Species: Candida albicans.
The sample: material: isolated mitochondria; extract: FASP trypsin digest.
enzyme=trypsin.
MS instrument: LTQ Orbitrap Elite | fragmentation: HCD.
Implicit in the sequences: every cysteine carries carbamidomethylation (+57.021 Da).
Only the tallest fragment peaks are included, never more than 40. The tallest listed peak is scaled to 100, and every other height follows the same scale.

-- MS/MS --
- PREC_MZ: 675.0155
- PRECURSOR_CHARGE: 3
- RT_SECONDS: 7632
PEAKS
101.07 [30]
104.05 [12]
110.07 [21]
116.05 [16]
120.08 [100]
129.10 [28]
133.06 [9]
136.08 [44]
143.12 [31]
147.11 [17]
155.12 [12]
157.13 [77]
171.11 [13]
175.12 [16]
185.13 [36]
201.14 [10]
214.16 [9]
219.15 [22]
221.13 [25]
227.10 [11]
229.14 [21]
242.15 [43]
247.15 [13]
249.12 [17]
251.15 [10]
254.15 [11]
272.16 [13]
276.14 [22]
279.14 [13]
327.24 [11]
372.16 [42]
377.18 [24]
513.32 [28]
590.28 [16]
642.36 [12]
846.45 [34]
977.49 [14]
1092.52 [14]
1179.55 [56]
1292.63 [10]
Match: ALGITFQLPEMDKVDMSK
Match confidence: 0.90
Calculated mass: 2022.0166 Da
Precursor error: +4.0 ppm
Intensity explained: 50%
Cleavages seen: 5 of 17
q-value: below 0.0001
Protein's organism: Candida albicans
Observed mass: 2022.025 Da
Residues whose order the peaks leave open: A1-L2, I4-Q7, P9-S17
Ions assigned:
Imm-Q 101.07
Imm-M 104.05
Imm-F 120.08
y1-H2O 129.10
y1 147.11
a2 157.13
b2 185.13
a3 214.16
b3 242.15
int GIT-H2O 254.15
int GIT 272.16
int TFQ 377.18
y10++ 590.28
y10 1179.55
y11 1292.63